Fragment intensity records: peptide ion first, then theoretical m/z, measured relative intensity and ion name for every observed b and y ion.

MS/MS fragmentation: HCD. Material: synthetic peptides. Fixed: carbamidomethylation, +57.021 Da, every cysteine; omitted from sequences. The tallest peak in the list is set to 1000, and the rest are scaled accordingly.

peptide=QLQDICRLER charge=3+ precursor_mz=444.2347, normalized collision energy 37
[175.119, 609] = y1
[209.126, 8] = y3 2+
[242.150, 56] = b2
[287.177, 75] = y4 2+
[304.162, 112] = y2
[367.192, 292] = y5 2+
[417.246, 244] = y3
[423.734, 1000] = y6 2+
[457.729, 6] = b7 2+
[481.248, 523] = y7 2+
[545.277, 573] = y8 2+
[573.347, 10] = y4
[578.793, 9] = b9 2+
[601.819, 139] = y9 2+
[733.377, 12] = y5
[846.461, 4] = y6

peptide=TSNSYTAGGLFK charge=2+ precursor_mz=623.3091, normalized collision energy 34
[147.113, 168] = y1
[189.087, 353] = b2
[294.181, 366] = y2
[303.130, 80] = b3
[390.162, 103] = b4
[407.265, 87] = y3
[464.287, 120] = y4
[521.308, 414] = y5
[529.269, 59] = y10 2+
[553.225, 21] = b5
[592.345, 471] = y6
[693.393, 1000] = y7
[856.456, 560] = y8
[943.488, 465] = y9
[1057.531, 326] = y10
[1144.563, 59] = y11

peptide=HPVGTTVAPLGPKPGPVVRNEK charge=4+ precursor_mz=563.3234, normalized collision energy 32
[147.113, 31] = y1
[235.119, 161] = b2
[297.156, 14] = b6 2+
[334.187, 17] = b3
[346.690, 28] = b7 2+
[382.208, 43] = b8 2+
[391.209, 6] = b4
[407.575, 8] = y11 3+
[421.248, 16] = y7 2+
[426.582, 41] = y12 3+
[430.735, 19] = b9 2+
[464.277, 19] = y13 3+
[492.257, 27] = b5
[496.628, 515] = y14 3+
[498.285, 102] = y9 2+
[520.307, 118] = y15 3+
[546.299, 17] = y4
[562.333, 23] = y10 2+
[593.304, 254] = b6
[610.859, 80] = y11 2+
[628.362, 8] = b13 2+
[639.370, 371] = y12 2+
[639.702, 10] = y19 3+
[645.368, 23] = y5
[692.373, 242] = b7
[695.912, 236] = y13 2+
[702.060, 15] = b21 3+
[705.076, 38] = y21 3+
[744.436, 1000] = y6
[744.438, 1000] = y14 2+
[763.410, 209] = b8
[779.957, 234] = y15 2+
[829.491, 40] = y16 2+
[841.489, 14] = y7
[880.015, 20] = y17 2+
[898.510, 14] = y8
[930.539, 8] = y18 2+
[959.049, 39] = y19 2+
[995.563, 176] = y9
[1220.711, 9] = y11
[1277.732, 10] = y12

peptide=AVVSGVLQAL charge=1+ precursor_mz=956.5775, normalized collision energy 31
[132.102, 76] = y1
[171.113, 121] = b2
[270.181, 199] = b3
[331.198, 141] = y3
[357.213, 313] = b4
[414.235, 1000] = b5
[444.282, 117] = y4
[513.303, 775] = b6
[626.387, 299] = b7
[754.446, 76] = b8
[825.483, 157] = b9

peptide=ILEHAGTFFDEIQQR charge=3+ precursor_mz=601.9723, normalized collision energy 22
[175.119, 145] = y1
[216.122, 65] = y3 2+
[227.175, 355] = b2
[272.664, 173] = y4 2+
[303.178, 273] = y2
[394.698, 124] = y6 2+
[431.236, 1000] = y3
[435.229, 102] = b8 2+
[468.233, 382] = y7 2+
[508.764, 162] = b9 2+
[541.767, 111] = y8 2+
[544.320, 686] = y4
[564.314, 113] = b5
[566.277, 583] = b10 2+
[630.798, 394] = b11 2+
[673.363, 510] = y5
[687.340, 117] = b12 2+
[722.383, 289] = b7
[751.370, 109] = b13 2+
[788.390, 801] = y6
[789.371, 411] = y13 2+
[845.913, 177] = y14 2+
[869.452, 580] = b8
[935.458, 214] = y7
[1016.520, 180] = b9
[1131.547, 132] = b10

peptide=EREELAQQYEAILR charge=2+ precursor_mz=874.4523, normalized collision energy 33
[175.119, 837] = y1
[286.151, 178] = b2
[288.203, 129] = y2
[401.287, 73] = y3
[415.194, 112] = b3
[428.712, 34] = b7 2+
[472.324, 487] = y4
[492.741, 85] = b8 2+
[544.236, 241] = b4
[574.273, 75] = b9 2+
[601.367, 87] = y5
[638.794, 104] = b10 2+
[657.320, 110] = b5
[674.312, 87] = b11 2+
[728.357, 119] = b6
[730.854, 7] = b12 2+
[731.880, 9] = y12 2+
[764.430, 174] = y6
[809.931, 1000] = y13 2+
[856.416, 162] = b7
[892.489, 210] = y7
[984.474, 154] = b8
[1020.547, 226] = y8
[1091.584, 333] = y9
[1147.538, 58] = b9
[1204.668, 263] = y10
[1276.580, 213] = b10
[1333.711, 116] = y11
[1347.618, 173] = b11
[1460.702, 123] = b12
[1462.754, 181] = y12
[1573.786, 149] = b13

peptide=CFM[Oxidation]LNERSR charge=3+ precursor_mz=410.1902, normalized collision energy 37
[175.119, 595] = y1
[209.630, 309] = y3 2+
[262.151, 350] = y2
[274.151, 142] = y4 2+
[308.106, 58] = b2
[331.172, 453] = y5 2+
[387.714, 1000] = y6 2+
[418.252, 69] = y3
[455.142, 34] = b3
[461.232, 242] = y7 2+
[534.766, 54] = y8 2+
[547.295, 60] = y4
[661.338, 153] = y5
[774.422, 54] = y6

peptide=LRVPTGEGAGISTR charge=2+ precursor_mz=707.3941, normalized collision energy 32
[175.119, 286] = y1
[270.192, 356] = b2
[276.167, 34] = y2
[363.199, 40] = y3
[369.261, 209] = b3
[523.267, 291] = y11 2+
[567.361, 26] = b5
[569.814, 30] = b12 2+
[572.801, 41] = y12 2+
[650.852, 30] = y13 2+
[661.363, 372] = y7
[753.425, 227] = b7
[790.405, 32] = y8
[810.447, 30] = b8
[847.427, 146] = y9
[881.484, 79] = b9
[938.505, 203] = b10
[948.474, 145] = y10
[1045.527, 1000] = y11
[1051.589, 191] = b11
[1138.621, 33] = b12
[1144.596, 446] = y12
[1239.669, 83] = b13

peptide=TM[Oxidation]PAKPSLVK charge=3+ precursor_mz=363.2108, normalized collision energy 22
[147.113, 58] = y1
[249.090, 146] = b2
[272.179, 49] = y5 2+
[336.226, 20] = y6 2+
[420.271, 1000] = y8 2+
[471.260, 13] = b9 2+
[493.789, 57] = y9 2+
[543.350, 92] = y5
[671.445, 43] = y6
[742.482, 32] = y7

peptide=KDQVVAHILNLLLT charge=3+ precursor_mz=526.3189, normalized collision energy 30
[120.066, 253] = y1
[233.150, 156] = y2
[244.129, 19] = b2
[372.188, 5] = b3
[389.714, 86] = b7 2+
[446.256, 70] = b8 2+
[471.256, 16] = b4
[502.798, 97] = b9 2+
[559.819, 715] = b10 2+
[570.325, 24] = b5
[616.362, 1000] = b11 2+
[641.362, 36] = b6
[672.904, 286] = b12 2+
[729.446, 22] = b13 2+
[778.421, 44] = b7
[891.505, 32] = b8
[1004.589, 25] = b9
[1118.632, 15] = b10
[1231.716, 19] = b11

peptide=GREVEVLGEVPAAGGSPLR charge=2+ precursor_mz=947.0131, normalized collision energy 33
[175.119, 398] = y1
[214.130, 153] = b2
[343.172, 104] = b3
[385.256, 162] = y3
[442.241, 103] = b4
[571.283, 364] = b5
[586.331, 139] = y6
[657.368, 80] = y7
[670.352, 95] = b6
[783.436, 205] = b7
[825.458, 810] = y9
[840.452, 117] = y17 2+
[840.457, 117] = b8
[918.502, 83] = y18 2+
[924.526, 526] = y10
[969.500, 643] = b9
[1053.569, 91] = y11
[1068.568, 628] = b10
[1110.590, 1000] = y12
[1223.674, 642] = y13
[1236.658, 133] = b12
[1307.695, 109] = b13
[1322.743, 620] = y14
[1421.738, 81] = b15
[1451.785, 193] = y15
[1508.770, 330] = b16
[1550.854, 210] = y16
[1679.896, 259] = y17
[1718.907, 135] = b18